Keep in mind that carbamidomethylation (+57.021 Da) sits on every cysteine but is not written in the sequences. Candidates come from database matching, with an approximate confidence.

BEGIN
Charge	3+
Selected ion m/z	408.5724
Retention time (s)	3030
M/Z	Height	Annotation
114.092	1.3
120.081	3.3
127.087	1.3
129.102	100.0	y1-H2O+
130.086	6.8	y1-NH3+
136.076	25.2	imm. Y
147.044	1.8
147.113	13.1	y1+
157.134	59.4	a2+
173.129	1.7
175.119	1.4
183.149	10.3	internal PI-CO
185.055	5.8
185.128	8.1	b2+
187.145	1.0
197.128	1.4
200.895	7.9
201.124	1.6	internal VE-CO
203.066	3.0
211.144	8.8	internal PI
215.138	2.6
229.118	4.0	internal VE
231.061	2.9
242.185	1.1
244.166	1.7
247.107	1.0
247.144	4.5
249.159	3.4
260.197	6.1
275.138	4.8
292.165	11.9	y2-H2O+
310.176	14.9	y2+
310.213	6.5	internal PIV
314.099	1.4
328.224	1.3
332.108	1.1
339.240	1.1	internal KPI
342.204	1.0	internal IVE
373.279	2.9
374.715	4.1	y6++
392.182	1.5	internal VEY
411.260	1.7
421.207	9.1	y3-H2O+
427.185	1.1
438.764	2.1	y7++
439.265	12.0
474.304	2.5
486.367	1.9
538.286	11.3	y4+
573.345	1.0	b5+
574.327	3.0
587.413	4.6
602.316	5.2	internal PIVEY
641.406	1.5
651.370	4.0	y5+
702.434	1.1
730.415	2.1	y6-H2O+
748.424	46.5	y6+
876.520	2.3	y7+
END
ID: AIYKPIVEYK
Reliability: 99%
Precursor error: -0.6 ppm
Intensity explained: 79%
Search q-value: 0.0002
Protein: Apolipophorin (GEV33_014302, A0A8J6LD42)
Organism: Tenebrio molitor
Order not shown by the fragments: A1-I2, V7-E8

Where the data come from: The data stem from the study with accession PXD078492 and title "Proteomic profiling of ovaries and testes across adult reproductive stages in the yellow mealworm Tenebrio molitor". Species: Tenebrio molitor. Sample conditions: material: ovary; time: 1 days post-eclosion. Enzyme used for proteolysis: trypsin. How were the spectra acquired? On Q Exactive HF, using HCD.